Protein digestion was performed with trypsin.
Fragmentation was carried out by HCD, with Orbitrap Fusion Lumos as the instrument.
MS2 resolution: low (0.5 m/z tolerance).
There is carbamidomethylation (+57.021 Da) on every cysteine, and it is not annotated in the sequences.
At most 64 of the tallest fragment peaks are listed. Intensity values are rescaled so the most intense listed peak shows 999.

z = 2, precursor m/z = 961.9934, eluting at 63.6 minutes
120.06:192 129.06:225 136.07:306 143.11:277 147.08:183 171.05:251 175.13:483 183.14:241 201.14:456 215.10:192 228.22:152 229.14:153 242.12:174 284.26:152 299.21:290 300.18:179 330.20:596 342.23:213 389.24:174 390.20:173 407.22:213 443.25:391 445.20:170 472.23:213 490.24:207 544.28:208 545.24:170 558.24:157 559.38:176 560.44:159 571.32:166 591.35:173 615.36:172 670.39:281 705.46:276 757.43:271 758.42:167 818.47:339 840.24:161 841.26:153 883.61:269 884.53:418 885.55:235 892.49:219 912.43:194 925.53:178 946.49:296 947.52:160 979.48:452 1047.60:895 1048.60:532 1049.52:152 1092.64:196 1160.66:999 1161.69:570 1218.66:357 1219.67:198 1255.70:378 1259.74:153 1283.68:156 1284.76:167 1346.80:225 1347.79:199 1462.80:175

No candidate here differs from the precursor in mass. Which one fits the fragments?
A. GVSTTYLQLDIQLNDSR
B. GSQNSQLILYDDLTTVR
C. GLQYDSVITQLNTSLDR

C. Ion types: b and y; matched: 3 for A, 2 for B and 13 for C.

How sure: 0.99
Marked peaks:
ion	m/z
Imm-Y	136.07
a2	143.11
b2	171.05
y1	175.13
b3	299.21
b4-17	445.20
y4-18	472.23
y4	490.24
b5-18	559.38
y5	591.35
y6	705.46
y7	818.47
y8	946.49
y8 isotope	947.52
y9	1047.60
y9 isotope	1048.60
y10	1160.66
y10 isotope	1161.69
b11	1218.66
b11 isotope	1219.67
y11	1259.74
y12	1346.80
y12 isotope	1347.79